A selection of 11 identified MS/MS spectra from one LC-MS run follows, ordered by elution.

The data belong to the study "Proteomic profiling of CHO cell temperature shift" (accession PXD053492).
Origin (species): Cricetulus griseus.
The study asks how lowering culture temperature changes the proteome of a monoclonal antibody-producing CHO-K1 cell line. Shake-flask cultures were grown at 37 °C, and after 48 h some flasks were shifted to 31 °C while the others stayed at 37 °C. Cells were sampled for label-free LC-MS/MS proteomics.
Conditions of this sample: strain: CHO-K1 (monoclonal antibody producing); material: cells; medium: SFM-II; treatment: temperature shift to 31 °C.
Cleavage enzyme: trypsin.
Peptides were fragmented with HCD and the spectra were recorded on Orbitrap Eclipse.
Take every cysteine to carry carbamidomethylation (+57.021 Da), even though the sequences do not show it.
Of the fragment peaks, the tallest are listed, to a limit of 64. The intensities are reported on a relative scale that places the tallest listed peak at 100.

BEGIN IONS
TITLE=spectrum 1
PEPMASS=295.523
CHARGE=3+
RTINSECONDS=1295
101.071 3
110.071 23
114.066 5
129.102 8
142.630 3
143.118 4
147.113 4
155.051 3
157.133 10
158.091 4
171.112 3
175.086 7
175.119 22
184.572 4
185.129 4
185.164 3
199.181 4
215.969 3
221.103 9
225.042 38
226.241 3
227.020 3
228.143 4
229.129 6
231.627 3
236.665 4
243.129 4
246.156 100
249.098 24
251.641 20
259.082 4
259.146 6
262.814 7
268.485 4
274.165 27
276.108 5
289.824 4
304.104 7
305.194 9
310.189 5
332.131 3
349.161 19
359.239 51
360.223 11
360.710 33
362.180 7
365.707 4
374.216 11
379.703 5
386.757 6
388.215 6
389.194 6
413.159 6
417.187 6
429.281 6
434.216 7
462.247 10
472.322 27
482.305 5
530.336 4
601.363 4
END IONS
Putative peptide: ALDILLAR
Probability correct: 98%
Runners-up: none found
Mods: none; Monoisotopic mass: 883.5491 Da; Cleavages seen: 5 of 7; Stretches of unproven order: A1-L2, D3-I4
Assignments:
* 175.119 = y1 +R
* 246.156 = y2 +A
* 359.239 = y3 +L
* 472.322 = y4 +L
* 236.665 = y4 2+
* 185.129 = b2 +AL
* 158.091 = y1-NH3
* 229.129 = y2-NH3
* 157.133 = a2

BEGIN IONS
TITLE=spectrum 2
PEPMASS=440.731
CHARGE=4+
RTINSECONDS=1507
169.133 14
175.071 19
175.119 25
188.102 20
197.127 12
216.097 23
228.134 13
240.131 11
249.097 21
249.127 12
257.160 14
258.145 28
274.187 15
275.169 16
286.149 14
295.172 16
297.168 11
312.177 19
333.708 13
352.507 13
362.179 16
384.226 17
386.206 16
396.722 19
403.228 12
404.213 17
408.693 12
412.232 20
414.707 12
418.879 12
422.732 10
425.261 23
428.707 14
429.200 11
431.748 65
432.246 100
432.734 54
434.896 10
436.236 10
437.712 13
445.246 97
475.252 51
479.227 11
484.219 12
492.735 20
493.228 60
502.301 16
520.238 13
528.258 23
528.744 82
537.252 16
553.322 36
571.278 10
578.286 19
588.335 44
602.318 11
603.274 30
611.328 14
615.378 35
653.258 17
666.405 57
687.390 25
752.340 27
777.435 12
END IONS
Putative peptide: QLQHTEHQAVLAEQK
Probability correct: 90%
Runners-up: none found
Mods: none; Monoisotopic mass: 1758.9013 Da; Cleavages seen: 6 of 14; Stretches of unproven order: Q1-H7, Q8-A9, Q14-K15
Assignments:
* 275.169 = y2 +QK
* 404.213 = y3 +E
* 475.252 = y4 +A
* 588.335 = y5 +L
* 687.390 = y6 +V
* 437.712 = b7 2+
* 537.252 = b9 2+ +QA
* 257.160 = y2-H2O
* 258.145 = y2-NH3
* 386.206 = y3-H2O
* 428.707 = b7-H2O 2+
* 429.200 = b7-NH3 2+
* 492.735 = b8-H2O 2+
* 493.228 = b8-NH3 2+
* 528.258 = b9-H2O 2+
* 528.744 = b9-NH3 2+
* 578.286 = b10-NH3 2+
* 436.236 = precursor-H2O 4+

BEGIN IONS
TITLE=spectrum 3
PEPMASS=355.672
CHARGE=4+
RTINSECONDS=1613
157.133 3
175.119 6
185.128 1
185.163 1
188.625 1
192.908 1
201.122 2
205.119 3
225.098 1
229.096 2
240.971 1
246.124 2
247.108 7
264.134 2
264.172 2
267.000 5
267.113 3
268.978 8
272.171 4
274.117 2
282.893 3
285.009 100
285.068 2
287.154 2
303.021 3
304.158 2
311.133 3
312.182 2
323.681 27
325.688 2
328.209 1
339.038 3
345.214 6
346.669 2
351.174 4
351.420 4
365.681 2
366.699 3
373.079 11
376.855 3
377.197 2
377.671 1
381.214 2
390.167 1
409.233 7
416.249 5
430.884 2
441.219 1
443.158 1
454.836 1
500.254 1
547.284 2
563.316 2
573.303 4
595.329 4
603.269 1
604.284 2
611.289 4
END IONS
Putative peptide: QYPDSPHSVPHR
Probability correct: 90%
Runners-up: none found
Mods: none; Monoisotopic mass: 1418.6691 Da; Cleavages seen: 6 of 11; Stretches of unproven order: Q1-Y2, P3-P6, S8-V9
Assignments:
* 175.119 = y1 +R
* 312.182 = y2 +H
* 409.233 = y3 +P
* 205.119 = y3 2+
* 595.329 = y5 +SV
* 366.699 = y6 2+ +H
* 376.855 = y10 3+
* 282.893 = y10 4+
* 274.117 = b2-H2O
* 264.134 = a2
* 351.174 = precursor-H2O 4+
* 351.420 = precursor-NH3 4+

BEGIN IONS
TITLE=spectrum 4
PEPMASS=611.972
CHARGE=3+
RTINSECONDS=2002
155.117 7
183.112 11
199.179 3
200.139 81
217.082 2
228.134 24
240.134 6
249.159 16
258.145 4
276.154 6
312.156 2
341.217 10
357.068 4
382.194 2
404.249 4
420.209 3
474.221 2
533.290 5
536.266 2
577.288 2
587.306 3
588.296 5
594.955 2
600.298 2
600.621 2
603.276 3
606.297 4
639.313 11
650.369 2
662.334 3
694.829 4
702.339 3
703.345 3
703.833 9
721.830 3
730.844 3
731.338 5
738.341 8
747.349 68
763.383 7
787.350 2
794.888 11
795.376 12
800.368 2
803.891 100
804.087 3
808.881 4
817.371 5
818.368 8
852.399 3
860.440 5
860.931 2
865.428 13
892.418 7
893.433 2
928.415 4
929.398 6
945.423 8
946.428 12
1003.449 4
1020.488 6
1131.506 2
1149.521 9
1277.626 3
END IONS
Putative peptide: NLLSEKEQETEEKEK
Probability correct: 99%
Runners-up: none found
Mods: none; Monoisotopic mass: 1832.9004 Da; Cleavages seen: 13 of 14; Stretches of unproven order: E14-K15
Assignments:
* 276.154 = y2 +EK
* 404.249 = y3 +K
* 533.290 = y4 +E
* 662.334 = y5 +E
* 763.383 = y6 +T
* 382.194 = y6 2+
* 892.418 = y7 +E
* 1020.488 = y8 +Q
* 1149.521 = y9 +E
* 1277.626 = y10 +K
* 639.313 = y10 2+
* 703.833 = y11 2+ +E
* 747.349 = y12 2+ +S
* 803.891 = y13 2+ +L
* 860.440 = y14 2+ +L
* 228.134 = b2 +NL
* 341.217 = b3 +L
* 536.266 = b9 2+
* 258.145 = y2-H2O
* 1003.449 = y8-NH3
* 1131.506 = y9-H2O
* 694.829 = y11-H2O 2+
* 738.341 = y12-H2O 2+
* 794.888 = y13-H2O 2+
* 795.376 = y13-NH3 2+
* 200.139 = a2
* 606.297 = precursor-NH3 3+
* 217.082 = internal SE
* 474.221 = internal SEKE
Further peaks fit a co-eluting peptide: YLQDNPASGEK, 2+, precursor 611.29. Ions: y4 420.209, y6 588.296, y7 702.339, b6 731.338, y8 817.371, y9 945.423, b9 946.428

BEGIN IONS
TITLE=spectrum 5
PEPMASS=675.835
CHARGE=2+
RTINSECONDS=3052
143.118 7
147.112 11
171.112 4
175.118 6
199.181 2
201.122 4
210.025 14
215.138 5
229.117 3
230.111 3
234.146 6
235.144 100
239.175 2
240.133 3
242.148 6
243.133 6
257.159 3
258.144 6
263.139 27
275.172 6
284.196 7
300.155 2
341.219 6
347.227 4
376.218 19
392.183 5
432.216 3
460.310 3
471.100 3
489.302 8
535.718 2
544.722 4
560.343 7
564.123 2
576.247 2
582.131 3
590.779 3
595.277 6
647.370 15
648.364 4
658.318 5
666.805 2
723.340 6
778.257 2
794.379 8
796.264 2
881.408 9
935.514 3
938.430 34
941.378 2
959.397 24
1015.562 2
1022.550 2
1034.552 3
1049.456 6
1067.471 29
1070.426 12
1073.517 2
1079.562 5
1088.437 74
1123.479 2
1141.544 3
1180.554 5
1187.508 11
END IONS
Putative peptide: GLIEGSAQYQER
Probability correct: 99%
Runners-up: none found
Mods: none; Monoisotopic mass: 1349.6575 Da; Cleavages seen: 9 of 11; Source protein: Ecdysoneless cell cycle regulator (Ecd, G3I2P4); Protein positions: 348-359; Stretches of unproven order: G1-L2, Q10-E11
Assignments:
* 175.118 = y1 +R
* 432.216 = y3 +QE
* 595.277 = y4 +Y
* 723.340 = y5 +Q
* 794.379 = y6 +A
* 881.408 = y7 +S
* 938.430 = y8 +G
* 1067.471 = y9 +E
* 1180.554 = y10 +I
* 590.779 = y10 2+
* 171.112 = b2 +GL
* 284.196 = b3 +I
* 1049.456 = y9-H2O
* 143.118 = a2
* 300.155 = internal IEG

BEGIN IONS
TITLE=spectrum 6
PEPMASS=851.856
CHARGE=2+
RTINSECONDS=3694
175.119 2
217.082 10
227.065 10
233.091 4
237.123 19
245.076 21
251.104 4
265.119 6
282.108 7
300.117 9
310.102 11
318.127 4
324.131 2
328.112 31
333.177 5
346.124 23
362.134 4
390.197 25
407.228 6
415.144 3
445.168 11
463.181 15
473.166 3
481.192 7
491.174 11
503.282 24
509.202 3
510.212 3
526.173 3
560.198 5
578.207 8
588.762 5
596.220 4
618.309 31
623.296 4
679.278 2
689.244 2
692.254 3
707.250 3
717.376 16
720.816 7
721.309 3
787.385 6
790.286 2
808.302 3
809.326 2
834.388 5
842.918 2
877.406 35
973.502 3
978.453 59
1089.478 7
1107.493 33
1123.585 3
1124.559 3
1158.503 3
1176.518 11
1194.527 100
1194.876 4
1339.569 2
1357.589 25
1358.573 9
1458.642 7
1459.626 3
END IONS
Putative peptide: EDTYSETCVDLGGEK
Probability correct: 99%
Runners-up: none found
Mods: only the fixed ones; Monoisotopic mass: 1701.7040 Da; Cleavages seen: 11 of 14; Stretches of unproven order: E1-D2, G13-K15
Assignments:
* 333.177 = y3 +GEK
* 390.197 = y4 +G
* 503.282 = y5 +L
* 618.309 = y6 +D
* 717.376 = y7 +V
* 877.406 = y8 +C
* 978.453 = y9 +T
* 1107.493 = y10 +E
* 1194.527 = y11 +S
* 1357.589 = y12 +Y
* 1458.642 = y13 +T
* 245.076 = b2 +ED
* 346.124 = b3 +T
* 596.220 = b5 +YS
* 1089.478 = y10-H2O
* 1176.518 = y11-H2O
* 588.762 = y11-H2O 2+
* 1339.569 = y12-H2O
* 720.816 = y13-H2O 2+
* 721.309 = y13-NH3 2+
* 227.065 = b2-H2O
* 328.112 = b3-H2O
* 491.174 = b4-H2O
* 578.207 = b5-H2O
* 707.250 = b6-H2O
* 808.302 = b7-H2O
* 217.082 = a2
* 318.127 = a3
* 233.091 = internal YS-H2O
* 237.123 = internal TY-CO
* 251.104 = internal YS
* 265.119 = internal TY
* 481.192 = internal TYSE

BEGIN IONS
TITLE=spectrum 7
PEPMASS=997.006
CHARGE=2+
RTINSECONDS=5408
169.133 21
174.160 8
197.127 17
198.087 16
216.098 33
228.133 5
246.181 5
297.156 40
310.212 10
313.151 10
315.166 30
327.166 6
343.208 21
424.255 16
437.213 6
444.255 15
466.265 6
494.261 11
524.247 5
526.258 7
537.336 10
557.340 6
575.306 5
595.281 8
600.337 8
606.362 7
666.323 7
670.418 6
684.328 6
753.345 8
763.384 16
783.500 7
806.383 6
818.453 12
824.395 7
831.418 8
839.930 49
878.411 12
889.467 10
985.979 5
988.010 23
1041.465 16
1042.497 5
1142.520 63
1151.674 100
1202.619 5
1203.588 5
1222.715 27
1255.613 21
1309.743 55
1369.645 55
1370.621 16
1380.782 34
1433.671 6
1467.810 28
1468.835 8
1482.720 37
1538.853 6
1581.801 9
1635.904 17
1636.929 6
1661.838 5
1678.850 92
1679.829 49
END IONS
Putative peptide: QSVPVINITYDSTAEEVK
Probability correct: 99%
Runners-up: none found
Mods: none; Monoisotopic mass: 1992.0052 Da; Cleavages seen: 12 of 17; Stretches of unproven order: Q1-S2, S12-T13, A14-E16, V17-K18
Assignments:
* 246.181 = y2 +VK
* 575.306 = y5 +AEE
* 763.384 = y7 +ST
* 878.411 = y8 +D
* 1041.465 = y9 +Y
* 1142.520 = y10 +T
* 1255.613 = y11 +I
* 1369.645 = y12 +N
* 1482.720 = y13 +I
* 1581.801 = y14 +V
* 1678.850 = y15 +P
* 839.930 = y15 2+
* 889.467 = y16 2+ +V
* 216.098 = b2 +QS
* 315.166 = b3 +V
* 1661.838 = y15-NH3
* 831.418 = y15-NH3 2+
* 198.087 = b2-H2O
* 297.156 = b3-H2O
* 494.261 = b5-NH3
* 606.362 = b6-H2O
* 988.010 = precursor-H2O 2+
* 169.133 = internal VP-CO
* 197.127 = internal VP
* 228.133 = internal IN
* 310.212 = internal PVI
* 424.255 = internal PVIN
* 537.336 = internal PVINI
Further peaks fit a co-eluting peptide: AAASGPASASAPAAEILLTPAR, 2+, precursor 997.04. Ions: y3 343.208, y4 444.255, b7 526.258, y5 557.340, b9 684.328, y11 1151.674, y12 1222.715, y13 1309.743, y14 1380.782, y15 1467.810, y16 1538.853, y17 1635.904

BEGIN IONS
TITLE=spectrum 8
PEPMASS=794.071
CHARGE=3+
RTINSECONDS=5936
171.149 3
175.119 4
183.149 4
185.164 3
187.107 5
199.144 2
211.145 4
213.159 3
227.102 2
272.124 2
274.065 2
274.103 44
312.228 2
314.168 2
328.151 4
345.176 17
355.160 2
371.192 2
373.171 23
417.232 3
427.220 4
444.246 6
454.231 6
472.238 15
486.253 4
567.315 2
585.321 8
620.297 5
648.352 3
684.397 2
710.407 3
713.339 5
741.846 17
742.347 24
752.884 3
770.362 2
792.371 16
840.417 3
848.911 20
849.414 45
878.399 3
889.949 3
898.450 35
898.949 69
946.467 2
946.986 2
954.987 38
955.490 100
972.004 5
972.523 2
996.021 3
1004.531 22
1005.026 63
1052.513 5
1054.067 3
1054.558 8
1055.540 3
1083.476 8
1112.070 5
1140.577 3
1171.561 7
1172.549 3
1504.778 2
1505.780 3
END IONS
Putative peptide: TGDVVIVLTGWRPGSGYTNTMR
Probability correct: 99%
Runners-up: none found
Mods: none; Monoisotopic mass: 2379.2005 Da; Cleavages seen: 11 of 21; Stretches of unproven order: T1-D3, P13-M21
Assignments:
* 175.119 = y1 +R
* 1083.476 = y10
* 620.297 = y11 2+ +R
* 713.339 = y12 2+ +W
* 741.846 = y13 2+ +G
* 792.371 = y14 2+ +T
* 848.911 = y15 2+ +L
* 898.450 = y16 2+ +V
* 954.987 = y17 2+ +I
* 1004.531 = y18 2+ +V
* 1054.067 = y19 2+ +V
* 274.103 = b3 +TGD
* 373.171 = b4 +V
* 472.238 = b5 +V
* 585.321 = b6 +I
* 684.397 = b7 +V
* 889.949 = y16-NH3 2+
* 946.467 = y17-NH3 2+
* 996.021 = y18-NH3 2+
* 355.160 = b4-H2O
* 454.231 = b5-H2O
* 567.315 = b6-H2O
* 345.176 = a4
* 444.246 = a5
* 272.124 = internal GDV
* 312.228 = internal VVI
* 314.168 = internal DVV
* 371.192 = internal GDVV
* 742.347 = y13 2+ 13C
* 898.949 = y16 2+ 13C

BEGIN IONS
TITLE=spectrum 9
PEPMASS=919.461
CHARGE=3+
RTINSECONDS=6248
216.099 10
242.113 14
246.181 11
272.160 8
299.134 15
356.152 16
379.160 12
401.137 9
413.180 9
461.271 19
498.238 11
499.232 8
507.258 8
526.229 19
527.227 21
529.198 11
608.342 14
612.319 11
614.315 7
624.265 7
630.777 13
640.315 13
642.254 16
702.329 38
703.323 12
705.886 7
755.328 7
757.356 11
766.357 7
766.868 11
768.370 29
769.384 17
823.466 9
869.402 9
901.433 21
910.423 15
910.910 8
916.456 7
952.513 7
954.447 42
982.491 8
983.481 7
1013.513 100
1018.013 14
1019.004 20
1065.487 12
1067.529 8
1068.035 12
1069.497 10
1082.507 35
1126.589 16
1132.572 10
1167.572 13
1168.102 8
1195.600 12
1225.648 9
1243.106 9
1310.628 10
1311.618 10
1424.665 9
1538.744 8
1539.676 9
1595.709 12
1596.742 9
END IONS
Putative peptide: VATPVDWKEGDSVM(ox)VLPTIPEEEAK
Probability correct: 90%
Runners-up: none found
Mods: oxidation on M14; Monoisotopic mass: 2755.3626 Da; Cleavages seen: 7 of 24; Stretches of unproven order: V1-T3, P4-W7, K8-M14, T18-I19, P20-K25
Assignments:
* 702.329 = y6
* 916.456 = y8 +TI
* 1013.513 = y9 +P
* 507.258 = y9 2+
* 1126.589 = y10 +L
* 1225.648 = y11 +V
* 1243.106 = y22 2+
* 272.160 = b3 +VAT
* 769.384 = b7
* 766.357 = b14 2+
* 757.356 = b14-H2O 2+
* 1019.004 = b19-H2O 2+
* 1067.529 = b20-H2O 2+
* 1068.035 = b20-NH3 2+
* 1132.572 = b21-NH3 2+

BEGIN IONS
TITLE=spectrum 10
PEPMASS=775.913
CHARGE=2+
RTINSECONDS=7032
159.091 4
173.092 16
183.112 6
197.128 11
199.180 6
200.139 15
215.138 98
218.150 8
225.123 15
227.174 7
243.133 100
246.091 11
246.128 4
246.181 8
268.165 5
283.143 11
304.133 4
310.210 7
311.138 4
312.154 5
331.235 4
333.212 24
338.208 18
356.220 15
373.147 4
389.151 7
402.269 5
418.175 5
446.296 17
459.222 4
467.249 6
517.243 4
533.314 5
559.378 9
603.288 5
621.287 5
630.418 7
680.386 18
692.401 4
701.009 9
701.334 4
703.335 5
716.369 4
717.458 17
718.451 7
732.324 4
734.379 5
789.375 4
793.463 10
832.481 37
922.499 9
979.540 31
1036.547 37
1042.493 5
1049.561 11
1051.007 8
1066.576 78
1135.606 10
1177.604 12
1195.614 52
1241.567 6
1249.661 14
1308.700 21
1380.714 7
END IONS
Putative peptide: ELLESFDSALLSVK
Probability correct: 99%
Runners-up: none found
Mods: none; Monoisotopic mass: 1549.8239 Da; Cleavages seen: 11 of 13; Stretches of unproven order: E1-L2, V13-K14
Assignments:
* 246.181 = y2 +VK
* 333.212 = y3 +S
* 446.296 = y4 +L
* 559.378 = y5 +L
* 630.418 = y6 +A
* 717.458 = y7 +S
* 832.481 = y8 +D
* 979.540 = y9 +F
* 1066.576 = y10 +S
* 1195.614 = y11 +E
* 1308.700 = y12 +L
* 243.133 = b2 +EL
* 356.220 = b3 +L
* 1049.561 = y10-NH3
* 1177.604 = y11-H2O
* 225.123 = b2-H2O
* 338.208 = b3-H2O
* 467.249 = b4-H2O
* 215.138 = a2
* 199.180 = internal LL-CO
* 227.174 = internal LL
Further peaks fit a co-eluting peptide: TAMNVNEIFMAIAK, 2+, precursor 776.89. Ions: b2 173.092, y2 218.150, b3 304.133, y3 331.235, y4 402.269, b4 418.175, b5 517.243, y5 533.314, y7 793.463, y8 922.499, y9 1036.547, y11 1249.661

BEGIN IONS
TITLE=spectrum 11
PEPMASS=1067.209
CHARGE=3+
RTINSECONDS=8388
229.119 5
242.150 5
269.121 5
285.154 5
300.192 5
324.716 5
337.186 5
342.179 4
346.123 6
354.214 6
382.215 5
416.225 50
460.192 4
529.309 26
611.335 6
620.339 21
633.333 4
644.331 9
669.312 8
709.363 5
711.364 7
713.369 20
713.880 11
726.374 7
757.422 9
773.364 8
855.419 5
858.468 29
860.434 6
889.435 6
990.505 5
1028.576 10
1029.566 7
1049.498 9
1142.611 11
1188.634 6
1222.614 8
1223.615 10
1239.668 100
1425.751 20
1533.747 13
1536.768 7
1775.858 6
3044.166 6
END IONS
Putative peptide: GGLNGVDIYSLVTEDIQWPNGITLDIPSGR
Probability correct: 90%
Runners-up: none found
Mods: none; Monoisotopic mass: 3198.6197 Da; Cleavages seen: 14 of 29; Stretches of unproven order: G1-N4, G5-I8, S10-V12, T13-D15, I16-Q17, G21-I22, P27-R30
Assignments:
* 416.225 = y4
* 529.309 = y5 +I
* 644.331 = y6 +D
* 757.422 = y7 +L
* 858.468 = y8 +T
* 1028.576 = y10 +GI
* 1142.611 = y11 +N
* 1239.668 = y12 +P
* 620.339 = y12 2+
* 1425.751 = y13 +W
* 713.369 = y13 2+
* 342.179 = b4
* 726.374 = b8
* 889.435 = b9 +Y
* 1188.634 = b12 +SLV
* 1533.747 = b15 +TED
* 611.335 = y12-H2O 2+
* 1536.768 = y14-NH3
* 709.363 = b8-NH3
* 229.119 = internal DI
* 242.150 = internal IQ
* 285.154 = internal GLN
* 300.192 = internal SLV
* 346.123 = internal TED